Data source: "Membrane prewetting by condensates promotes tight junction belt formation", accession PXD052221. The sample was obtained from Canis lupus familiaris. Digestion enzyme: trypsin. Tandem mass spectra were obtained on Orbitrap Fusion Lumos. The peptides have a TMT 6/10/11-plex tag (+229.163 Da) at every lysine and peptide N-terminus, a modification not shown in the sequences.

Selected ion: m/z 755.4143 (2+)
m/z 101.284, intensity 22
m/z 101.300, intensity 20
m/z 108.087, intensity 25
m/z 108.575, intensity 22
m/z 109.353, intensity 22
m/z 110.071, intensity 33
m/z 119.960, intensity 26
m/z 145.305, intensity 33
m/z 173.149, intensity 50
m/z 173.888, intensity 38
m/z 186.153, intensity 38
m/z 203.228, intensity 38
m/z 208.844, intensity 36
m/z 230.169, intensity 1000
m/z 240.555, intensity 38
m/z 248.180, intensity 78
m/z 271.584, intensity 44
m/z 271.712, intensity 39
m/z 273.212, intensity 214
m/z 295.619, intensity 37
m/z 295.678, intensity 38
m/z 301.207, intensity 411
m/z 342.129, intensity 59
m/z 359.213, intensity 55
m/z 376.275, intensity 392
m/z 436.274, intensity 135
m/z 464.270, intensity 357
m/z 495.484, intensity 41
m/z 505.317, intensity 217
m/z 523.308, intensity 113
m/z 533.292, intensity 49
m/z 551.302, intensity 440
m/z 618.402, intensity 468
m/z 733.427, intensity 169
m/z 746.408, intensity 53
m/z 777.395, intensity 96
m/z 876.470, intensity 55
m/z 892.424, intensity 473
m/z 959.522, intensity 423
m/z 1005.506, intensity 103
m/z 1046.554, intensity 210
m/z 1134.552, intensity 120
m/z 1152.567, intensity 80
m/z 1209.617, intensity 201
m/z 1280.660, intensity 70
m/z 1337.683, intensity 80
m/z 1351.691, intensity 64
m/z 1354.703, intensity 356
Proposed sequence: AYSPEDLEK
Posterior probability: 99%
Mass error: +0.8 ppm | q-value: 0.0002 | Source protein: Gem-associated protein 6 (GEMIN6, A0A8C0RED7) | Protein's organism: Canis lupus | Residues whose order the peaks leave open: P4-E5
What each peak is:
ion	m/z
cleaved tag	230.169
a1	273.212
b1	301.207
internal PED	342.129
y1	376.275
a2	436.274
b2	464.270
y2	505.317
a3	523.308
b3-H2O	533.292
b3	551.302
y3	618.402
y4	733.427
p-H2O²⁺	746.408
b5	777.395
b6	892.424
y6	959.522
b7	1005.506
y7	1046.554
b8	1134.552
y8	1209.617